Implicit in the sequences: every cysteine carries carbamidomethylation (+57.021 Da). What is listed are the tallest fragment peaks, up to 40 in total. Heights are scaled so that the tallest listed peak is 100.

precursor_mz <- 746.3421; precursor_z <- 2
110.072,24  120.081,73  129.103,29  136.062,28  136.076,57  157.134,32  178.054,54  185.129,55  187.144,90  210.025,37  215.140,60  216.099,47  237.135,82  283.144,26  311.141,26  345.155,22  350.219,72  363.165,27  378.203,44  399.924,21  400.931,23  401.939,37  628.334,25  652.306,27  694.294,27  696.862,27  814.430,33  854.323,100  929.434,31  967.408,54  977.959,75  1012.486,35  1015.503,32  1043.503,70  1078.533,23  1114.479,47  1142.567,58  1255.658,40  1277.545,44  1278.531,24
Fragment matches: y6+ = 694.294 | y7+ +C = 854.323 | y8+ +I = 967.408 | y9+ +F = 1114.479 | y10+ +Y = 1277.545 | b2+ +TI = 215.140 | b3+ +Y = 378.203 | a2+ = 187.144 | immonium F = 120.081 | immonium Y = 136.076
Call: TIYFICTGNSCR
Match confidence: 90%
Modified residues: only the fixed ones
Bonds covered: 5 of 11
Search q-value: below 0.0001
Looks chimeric with: VHLVGHSMGGQTIR/2 at m/z 746.40, with b2+ = 237.135 | b3+ = 350.219 | y10+ = 1043.503 | y11+ = 1142.567 | y12+ = 1255.658

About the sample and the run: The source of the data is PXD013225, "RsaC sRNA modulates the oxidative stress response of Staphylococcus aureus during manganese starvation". Organism of origin: Staphylococcus aureus. The sample: material: cytoplasmic proteins; method: label-free nanoLC-MS/MS. The enzyme used for digestion was trypsin.